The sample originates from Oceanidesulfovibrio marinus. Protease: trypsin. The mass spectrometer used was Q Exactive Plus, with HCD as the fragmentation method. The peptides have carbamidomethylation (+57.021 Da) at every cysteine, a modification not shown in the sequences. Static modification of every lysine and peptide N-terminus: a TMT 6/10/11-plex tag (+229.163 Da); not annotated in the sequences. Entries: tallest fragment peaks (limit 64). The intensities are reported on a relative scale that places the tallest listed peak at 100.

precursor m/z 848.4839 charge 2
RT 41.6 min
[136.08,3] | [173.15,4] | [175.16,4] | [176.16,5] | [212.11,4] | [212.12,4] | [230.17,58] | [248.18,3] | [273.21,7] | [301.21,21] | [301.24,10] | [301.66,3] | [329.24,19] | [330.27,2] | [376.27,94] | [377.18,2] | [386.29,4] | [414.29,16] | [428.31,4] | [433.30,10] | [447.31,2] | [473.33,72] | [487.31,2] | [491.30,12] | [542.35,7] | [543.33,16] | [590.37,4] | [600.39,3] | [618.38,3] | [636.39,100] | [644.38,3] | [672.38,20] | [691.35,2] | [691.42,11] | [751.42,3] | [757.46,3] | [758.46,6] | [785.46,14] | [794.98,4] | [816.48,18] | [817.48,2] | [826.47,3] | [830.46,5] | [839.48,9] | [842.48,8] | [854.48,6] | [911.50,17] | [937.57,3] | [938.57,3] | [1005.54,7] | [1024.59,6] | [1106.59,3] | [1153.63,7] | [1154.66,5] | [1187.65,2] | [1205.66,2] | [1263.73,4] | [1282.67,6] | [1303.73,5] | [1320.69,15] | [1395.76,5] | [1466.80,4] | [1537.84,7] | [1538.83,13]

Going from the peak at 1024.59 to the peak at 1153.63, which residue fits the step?
The gap is 129.04, which matches glutamate (E), residue mass 129.04.

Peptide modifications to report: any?
No modifications to list.

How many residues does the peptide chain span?
The peptide has 11 residues.

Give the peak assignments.
imm(Y)	136.08
whole tag	230.17
a(1)	273.21
b(1)	301.21
y(1)	376.27
a(2)	386.29
b(2)	414.29
y(2)	491.30
b(3)	543.33
y(3)	590.37
a(4)	644.38
b(4)	672.38
y(4)	691.42
a(5)	757.46
b(5)	785.46
prec-H2O^2	839.48
b(6)	842.48
y(5)	854.48
y(6)	911.50
b(7)	1005.54
y(7)	1024.59
b(8)	1106.59
y(8)	1153.63
b(9)-H2O	1187.65
b(9)	1205.66
y(9)	1282.67
b(10)	1320.69
y(10)	1395.76

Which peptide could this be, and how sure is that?
ALEELGYTVDK
Chance of being right: 0.99

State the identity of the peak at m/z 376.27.
Ion y(1) is the peak at m/z 376.27: the last residue (K), charge 1+.

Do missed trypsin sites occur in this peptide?
There are none.

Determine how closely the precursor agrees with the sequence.
The computed m/z is 848.4821; the error is therefore +2.1 ppm.

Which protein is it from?
Glycine betaine/L-proline ABC transporter substrate-binding protein ProX (proX, A0A6P1ZF96), residues 54 to 64.